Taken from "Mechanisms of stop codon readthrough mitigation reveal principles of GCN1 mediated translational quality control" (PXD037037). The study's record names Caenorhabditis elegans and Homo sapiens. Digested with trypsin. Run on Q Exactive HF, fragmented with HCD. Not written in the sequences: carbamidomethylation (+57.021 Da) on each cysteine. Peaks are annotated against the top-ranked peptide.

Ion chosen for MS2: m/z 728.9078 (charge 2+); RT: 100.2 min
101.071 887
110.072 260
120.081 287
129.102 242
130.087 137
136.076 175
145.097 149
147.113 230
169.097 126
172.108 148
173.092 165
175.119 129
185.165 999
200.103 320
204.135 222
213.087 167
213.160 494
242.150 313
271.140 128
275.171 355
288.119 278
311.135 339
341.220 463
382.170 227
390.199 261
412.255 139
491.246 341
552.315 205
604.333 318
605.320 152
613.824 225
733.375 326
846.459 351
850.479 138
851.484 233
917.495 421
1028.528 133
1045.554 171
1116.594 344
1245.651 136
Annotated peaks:
- y1 +K, 147.11
- y2 +G, 204.14
- y3 +A, 275.17
- y4 +D, 390.20
- y5 +T, 491.25
- y6 +L, 604.33
- y7 +E, 733.38
- y8 +L, 846.46
- y9 +A, 917.50
- y10 +Q, 1045.55
- y11 +A, 1116.59
- b2 +VL, 213.16
- b3 +Q, 341.22
- b4 +A, 412.26
- y1-H2O, 129.10
- y1-NH3, 130.09
- y10-NH3, 1028.53
- y12-H2O(2+), 613.82
- a2, 185.17
- int QA-CO, 172.11
- int QA, 200.10
- int LQ, 242.15
- int AQA, 271.14
- int TDA, 288.12
- Imm-Q, 101.07
Leading candidate: VLQAQALELTDAGK (firm, 99%)
Formula: C63H109N17O22
Error: +5.3 ppm
Explained intensity: 74%
Backbone bonds with an ion: 12 of 13
Source protein: Mitotic chromosome and X-chromosome-associated protein mix-1 (mix-1, Q09591)
Location: 1199-1212
Species: Caenorhabditis elegans
Neutral mass: 1455.801 Da
Order not shown by the fragments: V1-L2